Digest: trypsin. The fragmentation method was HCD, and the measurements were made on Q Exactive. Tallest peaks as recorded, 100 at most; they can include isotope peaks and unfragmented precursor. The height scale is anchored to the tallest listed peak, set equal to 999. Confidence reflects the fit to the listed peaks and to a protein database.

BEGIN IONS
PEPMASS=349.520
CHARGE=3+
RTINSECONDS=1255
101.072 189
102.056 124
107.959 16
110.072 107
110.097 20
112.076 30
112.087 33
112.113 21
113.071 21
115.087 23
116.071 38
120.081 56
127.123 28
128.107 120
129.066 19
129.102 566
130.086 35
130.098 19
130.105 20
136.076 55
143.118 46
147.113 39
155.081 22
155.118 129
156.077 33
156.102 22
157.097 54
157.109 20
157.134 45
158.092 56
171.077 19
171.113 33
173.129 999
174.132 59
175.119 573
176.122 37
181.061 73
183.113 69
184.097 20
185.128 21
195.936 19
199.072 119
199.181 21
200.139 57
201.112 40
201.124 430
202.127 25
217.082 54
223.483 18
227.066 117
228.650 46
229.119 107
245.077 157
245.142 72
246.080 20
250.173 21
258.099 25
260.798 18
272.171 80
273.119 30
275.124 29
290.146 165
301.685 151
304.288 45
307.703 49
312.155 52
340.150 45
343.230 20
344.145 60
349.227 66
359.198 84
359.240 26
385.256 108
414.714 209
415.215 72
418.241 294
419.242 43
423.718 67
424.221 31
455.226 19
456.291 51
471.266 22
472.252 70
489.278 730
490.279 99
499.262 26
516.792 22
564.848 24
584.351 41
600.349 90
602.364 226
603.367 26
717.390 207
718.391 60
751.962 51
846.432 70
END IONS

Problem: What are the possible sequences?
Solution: TVEDIAKDR (99%)

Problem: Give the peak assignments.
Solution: 175.119 = y1, 290.146 = y2, 418.241 = y3, 489.278 = y4, 245.142 = y4²⁺, 602.364 = y5, 301.685 = y5²⁺, 717.390 = y6, 359.198 = y6²⁺, 846.432 = y7, 423.718 = y7²⁺, 201.124 = b2, 157.109 = y1-H2O, 158.092 = y1-NH3, 273.119 = y2-NH3, 201.112 = y3-NH3²⁺, 471.266 = y4-H2O, 472.252 = y4-NH3, 584.351 = y5-H2O, 414.714 = y7-H2O²⁺, 183.113 = b2-H2O, 312.155 = b3-H2O, 173.129 = a2, 157.134 = int. IA-CO, 185.128 = int. IA, 200.139 = int. AK, 217.082 = int. ED-CO, 227.066 = int. ED-H2O, 229.119 = int. VE, 245.077 = int. ED, 344.145 = int. VED, 102.056 = imm E, 112.087 = imm R-NH3, 174.132 = a2 iso1, 176.122 = y1 iso1, 202.127 = b2 iso1, 246.080 = int. ED iso1, 415.215 = y7-H2O²⁺ iso1, 419.242 = y3 iso1, 424.221 = y7²⁺ iso1, 490.279 = y4 iso1, 603.367 = y5 iso1, 718.391 = y6 iso1

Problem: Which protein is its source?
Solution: Cation_ATPase_N domain-containing protein (A0A1I8IUH4), residues 527 to 535; number of other genes with the same peptide: 3.

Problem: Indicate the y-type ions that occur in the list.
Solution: y1, y2, y3, y4, y5, y6 and y7.

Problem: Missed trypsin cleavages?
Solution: The peptide has 1, after K7.